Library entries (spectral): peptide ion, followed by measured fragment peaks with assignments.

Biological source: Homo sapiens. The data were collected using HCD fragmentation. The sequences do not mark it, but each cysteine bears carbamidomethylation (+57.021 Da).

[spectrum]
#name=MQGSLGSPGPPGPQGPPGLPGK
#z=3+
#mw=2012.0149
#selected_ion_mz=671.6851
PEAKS
129.103 (113)[y1-18] 136.077 (316) 147.114 (120)[y1] 155.083 (124)[PG internal]
204.136 (130)[y2] 223.109 (137) 251.104 (137) 252.136 (110)[PGP internal]
260.108 (146)[b2] 301.189 (1000)[y3] 346.179 (194) 359.195 (107)
406.213 (132)[PGPPG internal] 447.223 (92) 474.274 (173)[y10^2] 551.312 (111)[y12^2]
568.349 (86)[y6] 599.838 (641)[y13^2] 631.331 (99) 643.291 (161)[b7-18]
653.329 (80) 661.300 (92)[b7] 665.404 (262)[y7] 676.875 (362)[y15^2]
722.427 (293)[y8] 797.366 (140)[b9-18] 801.431 (105) 804.370 (131)
805.371 (189) 815.378 (172)[b9] 898.488 (176) 905.415 (196)
906.414 (294) 947.538 (208)[y10] 976.457 (129) 977.457 (284)
1004.562 (136)[y11] 1052.564 (117) 1090.541 (115) 1101.613 (449)[y12]
Chance of being right: 99%